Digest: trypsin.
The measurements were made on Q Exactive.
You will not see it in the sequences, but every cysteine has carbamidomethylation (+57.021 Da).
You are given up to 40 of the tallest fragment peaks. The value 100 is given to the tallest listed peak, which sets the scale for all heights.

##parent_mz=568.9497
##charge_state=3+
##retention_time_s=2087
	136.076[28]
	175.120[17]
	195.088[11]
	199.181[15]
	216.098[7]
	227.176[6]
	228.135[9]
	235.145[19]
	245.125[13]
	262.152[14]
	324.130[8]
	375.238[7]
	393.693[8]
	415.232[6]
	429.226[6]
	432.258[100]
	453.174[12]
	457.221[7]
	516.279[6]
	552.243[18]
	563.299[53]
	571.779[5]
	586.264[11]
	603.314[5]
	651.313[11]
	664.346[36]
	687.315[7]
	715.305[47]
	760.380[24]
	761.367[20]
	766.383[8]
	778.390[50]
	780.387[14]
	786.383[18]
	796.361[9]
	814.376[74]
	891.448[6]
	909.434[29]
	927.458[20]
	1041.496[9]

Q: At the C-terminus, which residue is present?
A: Arginine, R.

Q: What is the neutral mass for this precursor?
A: It comes to 1703.827 Da, via (m/z − 1.00728) × 3.

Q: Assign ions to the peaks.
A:
175.120: y1
262.152: y2
375.238: y3
432.258: y4
563.299: y5
664.346: y6
778.390: y7
457.221: b4
586.264: b5
715.305: b6
814.376: b7
927.458: b8
1041.496: b9
571.779: b10^2+
415.232: y4-17
760.380: y7-18
761.367: y7-17
796.361: b7-18
235.145: a2
429.226: a4
687.315: a6
786.383: a7
195.088: int(GH)
216.098: int(NT)
228.135: int(IN)
324.130: int(GHE)
453.174: int(GHEE)
136.076: imm Y

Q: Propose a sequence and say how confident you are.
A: YVGHEEVINTMGISR (0.99)

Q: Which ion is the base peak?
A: For m/z 432.258, the assignment is y4: the last 4 residues (GISR), charge 1+.